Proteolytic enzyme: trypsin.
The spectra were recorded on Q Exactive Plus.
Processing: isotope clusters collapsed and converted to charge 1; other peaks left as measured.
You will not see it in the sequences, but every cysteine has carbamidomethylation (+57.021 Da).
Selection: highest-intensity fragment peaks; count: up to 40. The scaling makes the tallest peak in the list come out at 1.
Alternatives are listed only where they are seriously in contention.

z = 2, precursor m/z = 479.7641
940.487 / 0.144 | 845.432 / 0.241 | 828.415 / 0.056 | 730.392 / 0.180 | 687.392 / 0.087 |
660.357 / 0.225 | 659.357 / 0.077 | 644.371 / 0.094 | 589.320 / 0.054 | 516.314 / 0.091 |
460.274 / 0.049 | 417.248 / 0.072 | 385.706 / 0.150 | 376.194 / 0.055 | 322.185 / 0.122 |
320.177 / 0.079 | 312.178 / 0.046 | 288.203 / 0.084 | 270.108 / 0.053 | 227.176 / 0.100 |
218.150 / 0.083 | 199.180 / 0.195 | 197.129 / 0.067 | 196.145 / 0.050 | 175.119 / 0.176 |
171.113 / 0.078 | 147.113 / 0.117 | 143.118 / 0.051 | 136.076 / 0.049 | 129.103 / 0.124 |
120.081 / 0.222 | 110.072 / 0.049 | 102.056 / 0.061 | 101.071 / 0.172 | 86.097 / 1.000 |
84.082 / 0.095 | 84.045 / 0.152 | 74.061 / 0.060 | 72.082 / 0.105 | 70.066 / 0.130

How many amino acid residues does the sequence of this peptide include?
9 residues in total.

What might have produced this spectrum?
LGQAEEIAK (confidence 0.99)

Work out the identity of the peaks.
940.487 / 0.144 unknown | 845.432 / 0.241 y8 | 828.415 / 0.056 y8-NH3 | 730.392 / 0.180 unknown | 687.392 / 0.087 unknown |
660.357 / 0.225 y6 | 659.357 / 0.077 unknown | 644.371 / 0.094 unknown | 589.320 / 0.054 y5 | 516.314 / 0.091 unknown |
460.274 / 0.049 y4 | 417.248 / 0.072 unknown | 385.706 / 0.150 y7-H2O++ | 376.194 / 0.055 unknown | 322.185 / 0.122 unknown |
320.177 / 0.079 unknown | 312.178 / 0.046 unknown | 288.203 / 0.084 unknown | 270.108 / 0.053 unknown | 227.176 / 0.100 unknown |
218.150 / 0.083 y2 | 199.180 / 0.195 unknown | 197.129 / 0.067 unknown | 196.145 / 0.050 unknown | 175.119 / 0.176 unknown |
171.113 / 0.078 b2 | 147.113 / 0.117 y1 | 143.118 / 0.051 a2 | 136.076 / 0.049 unknown | 129.103 / 0.124 y1-H2O |
120.081 / 0.222 unknown | 110.072 / 0.049 unknown | 102.056 / 0.061 E immonium | 101.071 / 0.172 Q immonium | 86.097 / 1.000 L/I immonium |
84.082 / 0.095 K-NH3 immonium | 84.045 / 0.152 E-H2O immonium | 74.061 / 0.060 unknown | 72.082 / 0.105 unknown | 70.066 / 0.130 unknown

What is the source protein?
3-oxoacyl-[acyl-carrier-protein] reductase FabG (fabG, O54438), residues 212 to 220.

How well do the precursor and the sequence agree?
With a calculated m/z of 479.7638, the error comes to +0.6 ppm.

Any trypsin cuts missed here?
Missed sites: 0.

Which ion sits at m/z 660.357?
That peak, m/z 660.357, is y6: the last 6 residues (AEEIAK), charge 1+.